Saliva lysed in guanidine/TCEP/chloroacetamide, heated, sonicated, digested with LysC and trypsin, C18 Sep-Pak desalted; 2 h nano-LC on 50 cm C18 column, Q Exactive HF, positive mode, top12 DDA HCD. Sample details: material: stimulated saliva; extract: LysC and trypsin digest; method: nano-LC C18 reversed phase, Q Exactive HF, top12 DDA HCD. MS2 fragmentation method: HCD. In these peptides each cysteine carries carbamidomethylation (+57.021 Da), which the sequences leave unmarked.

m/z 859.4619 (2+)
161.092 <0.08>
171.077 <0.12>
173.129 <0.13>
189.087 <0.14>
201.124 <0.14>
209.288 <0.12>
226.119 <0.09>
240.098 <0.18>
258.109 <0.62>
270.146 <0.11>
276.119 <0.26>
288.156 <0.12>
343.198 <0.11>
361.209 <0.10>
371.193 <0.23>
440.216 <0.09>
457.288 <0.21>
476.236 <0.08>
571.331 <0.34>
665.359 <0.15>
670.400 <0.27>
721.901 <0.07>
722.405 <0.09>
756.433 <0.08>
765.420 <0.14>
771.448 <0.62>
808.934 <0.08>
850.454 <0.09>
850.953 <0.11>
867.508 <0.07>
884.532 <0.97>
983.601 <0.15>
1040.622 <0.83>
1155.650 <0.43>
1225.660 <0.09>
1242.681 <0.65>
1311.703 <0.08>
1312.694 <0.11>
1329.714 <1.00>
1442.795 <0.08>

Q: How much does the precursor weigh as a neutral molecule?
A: That works out to 1716.909 Da: (m/z − 1.00728) × 2.

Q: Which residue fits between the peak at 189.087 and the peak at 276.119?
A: Taking the difference yields 87.032, in agreement with serine (S), residue mass 87.032.

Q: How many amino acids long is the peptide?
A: 17 residues long.

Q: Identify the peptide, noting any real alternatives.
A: TSSLSSDGVLTVNGPRK, probability 0.99

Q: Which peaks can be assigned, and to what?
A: 161.092: a2; 171.077: b2-H2O; 173.129: int. SL-CO; 189.087: b2; 201.124: int. SL; 258.109: b3-H2O; 270.146: int. SSL-H2O; 276.119: b3; 288.156: int. SSL; 371.193: b4-H2O; 457.288: y4; 476.236: b5; 571.331: y5; 665.359: y13^2+; 670.400: y6; 721.901: y14^2+; 722.405: y14^2+ isotope; 765.420: y15^2+; 771.448: y7; 808.934: y16^2+; 850.454: prec-H2O^2+; 850.953: prec-NH3^2+; 867.508: y8-NH3; 884.532: y8; 983.601: y9; 1040.622: y10; 1155.650: y11; 1225.660: y12-NH3; 1242.681: y12; 1311.703: y13-H2O; 1312.694: y13-NH3; 1329.714: y13; 1442.795: y14

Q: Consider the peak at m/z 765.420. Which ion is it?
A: m/z 765.420: y15^2+, the last 15 residues (SLSSDGVLTVNGPRK), charge 2+.

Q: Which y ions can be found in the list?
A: y4, y5, y6, y7, y8, y9, y10, y11, y12, y13, y14, y15 and y16.

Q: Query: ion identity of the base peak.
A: m/z: 1329.714 | Ion: y13 | Description: the last 13 residues (SSDGVLTVNGPRK), charge 1+

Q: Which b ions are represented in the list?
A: b2, b3 and b5.